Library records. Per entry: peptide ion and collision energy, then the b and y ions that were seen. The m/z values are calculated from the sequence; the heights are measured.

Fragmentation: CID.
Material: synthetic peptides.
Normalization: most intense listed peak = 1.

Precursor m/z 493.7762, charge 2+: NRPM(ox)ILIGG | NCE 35
246.145   0.08 "y3", 258.123   0.01 "b4(2+)", 271.151   0.03 "b2", 314.665   0.01 "b5(2+)", 359.229   0.03 "y4"
368.204   0.01 "b3", 371.207   0.25 "b6(2+)", 427.749   1.00 "b7(2+)", 436.755   0.01 "y8(2+)", 456.260   0.54 "b8(2+)"
472.313   0.01 "y5", 515.240   0.01 "b4", 628.324   0.06 "b5", 716.401   0.05 "y7", 741.408   0.33 "b6"
854.492   0.16 "b7", 872.502   0.01 "y8"

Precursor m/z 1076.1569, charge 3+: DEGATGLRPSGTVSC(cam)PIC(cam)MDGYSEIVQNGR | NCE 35
302.098   0.01 "b3", 346.183   0.09 "y3", 373.135   0.01 "b4", 408.222   0.01 "y7(2+)", 449.225   0.01 "b9(2+)"
474.183   0.33 "b5", 474.242   0.33 "y4", 521.252   0.01 "b11(2+)", 531.205   0.03 "b6", 561.781   0.02 "y10(2+)"
571.775   0.03 "b12(2+)", 573.310   0.53 "y5", 619.294   0.02 "y11(2+)", 621.310   0.04 "b13(2+)", 644.289   0.04 "b7"
664.826   0.04 "b14(2+)", 684.814   0.06 "y12(2+)", 686.394   0.31 "y6", 744.841   0.05 "b15(2+)", 764.830   0.14 "y13(2+)"
800.390   0.46 "b8", 815.437   0.21 "y7", 849.909   0.28 "b17(2+)", 869.898   1.00 "y15(2+)", 897.442   0.02 "b9"
902.469   0.80 "y8", 929.925   0.29 "b18(2+)", 949.913   0.47 "y16(2+)", 984.474   0.13 "b10", 993.429   0.55 "y17(2+)"
995.445   0.38 "b19(2+)", 1041.496   0.12 "b11", 1042.964   0.17 "y18(2+)", 1052.958   0.27 "b20(2+)", 1065.532   0.11 "y9"
1081.469   0.01 "b21(2+)", 1121.998   0.03 "y20(2+)", 1122.554   0.47 "y10", 1142.544   0.12 "b12", 1163.001   0.58 "b22(2+)"
1165.514   0.03 "y21(2+)", 1206.517   0.16 "b23(2+)", 1214.041   0.29 "y22(2+)", 1237.581   0.39 "y11", 1241.612   0.44 "b13"
1271.038   0.25 "b24(2+)", 1292.091   0.27 "y23(2+)", 1327.580   0.44 "b25(2+)", 1328.644   0.50 "b14", 1368.621   0.52 "y12"
1377.114   0.95 "b26(2+)", 1377.144   0.95 "y25(2+)", 1427.668   0.18 "y26(2+)", 1441.144   0.24 "b27(2+)", 1488.675   0.56 "b15"
1491.697   0.06 "y28(2+)", 1498.165   0.12 "b28(2+)", 1526.676   0.07 "b29(2+)", 1528.652   0.36 "y13", 1556.218   0.01 "y29(2+)"
1641.736   0.05 "y14", 1698.812   0.14 "b17", 1738.789   0.20 "y15", 1858.842   0.03 "b18", 1898.819   0.01 "y16"
1985.851   0.01 "y17", 1989.883   0.02 "b19"

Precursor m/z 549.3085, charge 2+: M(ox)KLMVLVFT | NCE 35
267.134   0.57 "y2", 276.138   0.01 "b2", 366.202   0.08 "y3", 389.222   0.01 "b3", 416.245   0.05 "b7(2+)"
475.791   0.25 "y8(2+)", 479.286   0.12 "y4", 489.779   0.52 "b8(2+)", 520.262   0.17 "b4", 578.355   0.06 "y5"
619.331   0.18 "b5", 709.395   0.01 "y6", 732.415   0.28 "b6", 822.479   0.01 "y7", 831.483   1.00 "b7"
950.574   0.01 "y8", 978.552   0.33 "b8"

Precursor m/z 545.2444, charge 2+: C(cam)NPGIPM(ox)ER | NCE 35
175.119   0.04 "y1", 275.081   0.35 "b2", 304.162   0.05 "y2", 331.171   0.03 "y5(2+)", 372.134   0.04 "b3"
408.208   0.39 "y7(2+)", 429.155   0.07 "b4", 451.197   0.04 "y3", 465.229   0.04 "y8(2+)", 542.239   0.01 "b5"
548.250   0.04 "y4", 639.292   0.02 "b6", 661.334   0.06 "y5", 718.355   0.06 "y6", 786.327   0.02 "b7"
815.408   1.00 "y7", 915.370   0.01 "b8", 929.451   0.01 "y8"

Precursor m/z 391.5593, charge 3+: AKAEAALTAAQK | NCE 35
136.092   0.01 "b3(2+)", 138.089   0.01 "y2(2+)", 147.113   0.06 "y1", 200.139   0.15 "b2", 209.126   0.05 "y4(2+)"
236.132   0.01 "b5(2+)", 259.650   0.53 "y5(2+)", 271.650   0.30 "b6(2+)", 275.171   0.03 "y2", 316.192   0.47 "y6(2+)"
328.192   1.00 "b7(2+)", 346.208   0.48 "y3", 351.711   0.04 "y7(2+)", 378.716   0.69 "b8(2+)", 387.229   0.02 "y8(2+)"
400.219   0.06 "b4", 414.235   0.23 "b9(2+)", 417.246   0.55 "y4", 449.753   0.05 "b10(2+)", 451.751   0.01 "y9(2+)"
471.256   0.13 "b5", 487.269   0.04 "y10(2+)", 513.783   0.15 "b11(2+)", 518.293   0.96 "y5", 542.293   0.54 "b6"
551.317   0.01 "y11(2+)", 631.377   0.19 "y6", 655.377   0.27 "b7", 702.414   0.01 "y7", 756.425   0.07 "b8"
827.462   0.01 "b9", 898.499   0.01 "b10", 902.494   0.01 "y9"

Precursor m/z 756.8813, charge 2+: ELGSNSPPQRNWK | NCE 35
243.134   0.01 "b2", 300.155   0.02 "b3", 333.192   0.09 "y2", 387.187   0.01 "b4", 447.235   0.09 "y3"
463.254   0.12 "y7(2+)", 501.230   0.07 "b5", 506.770   0.15 "y8(2+)", 533.767   0.01 "b10(2+)", 563.791   0.07 "y9(2+)"
588.262   0.07 "b6", 590.789   0.07 "b11(2+)", 603.336   0.18 "y4", 607.307   0.13 "y10(2+)", 635.818   0.55 "y11(2+)"
683.829   0.12 "b12(2+)", 685.315   0.03 "b7", 692.360   0.65 "y12(2+)", 731.395   0.05 "y5", 782.368   0.02 "b8"
828.448   0.19 "y6", 910.427   0.07 "b9", 925.500   1.00 "y7", 1012.532   0.27 "y8", 1066.528   0.14 "b10"
1126.575   0.06 "y9", 1180.571   0.15 "b11", 1213.607   0.01 "y10", 1270.629   0.05 "y11", 1366.650   0.17 "b12"
1383.713   0.01 "y12"

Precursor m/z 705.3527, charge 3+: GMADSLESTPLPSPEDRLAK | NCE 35
218.150   0.01 "y2", 244.171   0.01 "y4(2+)", 260.106   0.03 "b3", 331.234   0.01 "y3", 375.133   0.06 "b4"
414.732   0.02 "y7(2+)", 458.248   0.01 "y8(2+)", 462.165   0.05 "b5", 487.335   0.02 "y4", 506.775   0.11 "y9(2+)"
563.317   0.01 "y10(2+)", 575.249   0.14 "b6", 602.362   0.01 "y5", 611.843   0.39 "y11(2+)", 662.367   0.21 "y12(2+)"
705.883   0.01 "y13(2+)", 731.405   0.01 "y6", 770.404   0.70 "y14(2+)", 791.324   0.05 "b8", 826.946   0.32 "y15(2+)"
828.457   0.08 "y7", 870.462   0.33 "y16(2+)", 892.372   0.05 "b9", 892.412   0.05 "b17(2+)", 915.489   0.03 "y8"
927.976   0.50 "y17(2+)", 963.494   1.00 "y18(2+)", 984.473   0.03 "b19(2+)", 989.424   0.01 "b10", 1012.542   0.07 "y9"
1102.509   0.02 "b11", 1125.626   0.01 "y10", 1199.561   0.01 "b12", 1222.679   0.01 "y11", 1286.593   0.01 "b13"
1627.716   0.01 "b16"

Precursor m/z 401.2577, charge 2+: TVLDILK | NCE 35
147.113   0.01 "y1", 201.123   0.30 "b2", 260.197   0.01 "y2", 301.200   0.01 "y5(2+)", 314.207   0.01 "b3"
350.734   0.01 "y6(2+)", 373.281   0.01 "y3", 429.234   0.01 "b4", 488.308   0.03 "y4", 542.318   0.01 "b5"
601.392   1.00 "y5", 655.403   0.01 "b6", 700.460   0.01 "y6"